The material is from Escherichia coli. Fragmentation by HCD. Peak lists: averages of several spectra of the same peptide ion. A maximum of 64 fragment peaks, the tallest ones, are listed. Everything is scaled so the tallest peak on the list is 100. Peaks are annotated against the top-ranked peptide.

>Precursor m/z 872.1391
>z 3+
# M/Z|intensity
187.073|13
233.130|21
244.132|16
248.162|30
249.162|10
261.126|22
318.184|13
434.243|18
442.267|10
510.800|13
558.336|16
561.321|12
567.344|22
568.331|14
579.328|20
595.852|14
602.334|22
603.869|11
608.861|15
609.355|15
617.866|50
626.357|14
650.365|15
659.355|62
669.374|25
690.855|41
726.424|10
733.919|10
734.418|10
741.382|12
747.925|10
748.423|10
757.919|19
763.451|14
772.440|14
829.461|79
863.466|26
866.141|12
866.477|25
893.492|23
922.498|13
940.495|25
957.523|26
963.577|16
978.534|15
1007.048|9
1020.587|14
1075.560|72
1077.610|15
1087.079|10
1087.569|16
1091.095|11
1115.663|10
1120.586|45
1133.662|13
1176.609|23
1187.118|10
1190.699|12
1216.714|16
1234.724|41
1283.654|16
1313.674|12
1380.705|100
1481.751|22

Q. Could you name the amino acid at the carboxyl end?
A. Lysine, written K.

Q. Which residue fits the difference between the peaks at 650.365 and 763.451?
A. It works out to 113.086, which fits leucine or isoleucine (L/I) (residue mass 113.084).

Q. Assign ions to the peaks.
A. 248.162 [y2 +TK]; 434.243 [y3 +W]; 602.334 [y5 +PA]; 659.355 [y6 +G]; 772.440 [y7 +I]; 829.461 [y8 +G]; 957.523 [y9 +Q]; 1120.586 [y10 +Y]; 1283.654 [y11 +Y]; 1380.705 [y12 +P]; 690.855 [y12 2+]; 1481.751 [y13 +T]; 741.382 [y13 2+]; 1087.079 [y19 2+]; 1187.118 [y21 2+ +AE]; 442.267 [b4]; 579.328 [b5 +H]; 650.365 [b6 +A]; 763.451 [b7 +L]; 1020.587 [b9 +EK]; 510.800 [b9 2+]; 567.344 [b10 2+ +L]; 1234.724 [b11 +T]; 617.866 [b11 2+]; 747.925 [b13 2+ +PY]; 893.492 [b15 2+ +YQ]; 978.534 [b17 2+ +GI]; 1007.048 [b18 2+ +G]; 1091.095 [b20 2+ +PA]; 940.495 [y9-NH3]; 561.321 [b5-H2O]; 1115.663 [b10-H2O]; 558.336 [b10-H2O 2+]; 1216.714 [b11-H2O]; 608.861 [b11-H2O 2+]; 609.355 [b11-NH3 2+]; 866.141 [parent-H2O 3+]; 866.477 [parent-NH3 3+]; 233.130 [internal-PY-CO]; 261.126 [internal-PY]; 249.162 [y2 iso1]; 748.423 [b13 2+ iso1]; 1087.569 [y19 2+ iso1]

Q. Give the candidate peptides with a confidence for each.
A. KLAEHALEKLTPYYQGIGPAWTK, high, 99%

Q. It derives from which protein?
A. Aerobic glycerol-3-phosphate dehydrogenase (glpD, P13035), residues 360 to 382.

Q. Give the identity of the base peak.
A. m/z 1380.705, ion y12, the last 12 residues (PYYQGIGPAWTK), charge 1+.

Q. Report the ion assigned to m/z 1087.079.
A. m/z 1087.079 corresponds to y19 2+, i.e. the last 19 residues (HALEKLTPYYQGIGPAWTK), charge 2+.